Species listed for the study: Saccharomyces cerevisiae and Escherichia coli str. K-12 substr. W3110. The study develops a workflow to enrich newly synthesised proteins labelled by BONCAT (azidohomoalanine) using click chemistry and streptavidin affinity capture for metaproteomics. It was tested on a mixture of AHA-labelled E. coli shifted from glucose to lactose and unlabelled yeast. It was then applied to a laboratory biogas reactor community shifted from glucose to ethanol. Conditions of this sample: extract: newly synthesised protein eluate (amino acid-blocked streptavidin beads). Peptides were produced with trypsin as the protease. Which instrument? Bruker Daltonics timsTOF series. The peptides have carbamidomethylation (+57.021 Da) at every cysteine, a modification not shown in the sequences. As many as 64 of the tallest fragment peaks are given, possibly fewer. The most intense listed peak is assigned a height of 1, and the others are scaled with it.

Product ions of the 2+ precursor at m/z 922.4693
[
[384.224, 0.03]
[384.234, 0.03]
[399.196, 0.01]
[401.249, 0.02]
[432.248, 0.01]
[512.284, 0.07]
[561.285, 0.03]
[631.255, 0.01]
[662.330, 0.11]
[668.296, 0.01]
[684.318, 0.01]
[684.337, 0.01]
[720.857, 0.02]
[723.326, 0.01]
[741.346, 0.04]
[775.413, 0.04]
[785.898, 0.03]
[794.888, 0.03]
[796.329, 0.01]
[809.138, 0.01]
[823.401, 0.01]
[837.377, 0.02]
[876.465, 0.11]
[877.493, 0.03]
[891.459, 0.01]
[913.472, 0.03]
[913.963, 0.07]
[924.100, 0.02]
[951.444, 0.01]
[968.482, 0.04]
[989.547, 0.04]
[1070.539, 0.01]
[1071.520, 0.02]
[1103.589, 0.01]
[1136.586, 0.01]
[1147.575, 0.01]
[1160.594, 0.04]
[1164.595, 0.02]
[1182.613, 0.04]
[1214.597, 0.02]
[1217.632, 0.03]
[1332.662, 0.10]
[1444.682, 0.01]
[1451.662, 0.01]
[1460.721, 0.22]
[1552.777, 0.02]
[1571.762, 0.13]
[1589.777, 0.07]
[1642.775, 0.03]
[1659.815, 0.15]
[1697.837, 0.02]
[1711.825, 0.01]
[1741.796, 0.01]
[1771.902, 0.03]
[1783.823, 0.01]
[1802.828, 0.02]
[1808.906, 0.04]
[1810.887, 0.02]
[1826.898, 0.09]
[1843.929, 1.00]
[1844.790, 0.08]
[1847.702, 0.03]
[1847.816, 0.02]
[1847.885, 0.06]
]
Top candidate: ALAQQN[Deamidated]GGNITLTEDVAK
P(correct): 0.99
Other contenders: none
Modifications: deamidation on N6
Chemical formula: C77H130N22O30
Calculated monoisotopic mass: 1842.9323 Da
Cleavages seen: 14 of 17
Protein: Ornithine carbamoyltransferase (argI, Q8XCB8)
Species: Escherichia coli
Residues whose order the peaks leave open: A1-L2, D15-A17
Interpreted peaks: 432.248 (y4+), 561.285 (y5+), 662.330 (y6+), 775.413 (y7+), 876.465 (y8+), 989.547 (y9+), 1103.589 (y10+), 1160.594 (y11+), 1217.632 (y12+), 1332.662 (y13+), 1460.721 (y14+), 794.888 (y15++), 1659.815 (y16+), 384.224 (b4+), 512.284 (b5+), 684.337 (b7+), 741.346 (b8+), 968.482 (b10+), 1182.613 (b12+), 1697.837 (b17+), 1571.762 (y15-NH3+), 785.898 (y15-H2O++), 1642.775 (y16-NH3+), 837.377 (b9-H2O+), 951.444 (b10-NH3+), 1164.595 (b12-H2O+), 913.472 (precursor-H2O++), 913.963 (precursor-NH3++), 1843.929 (precursor+)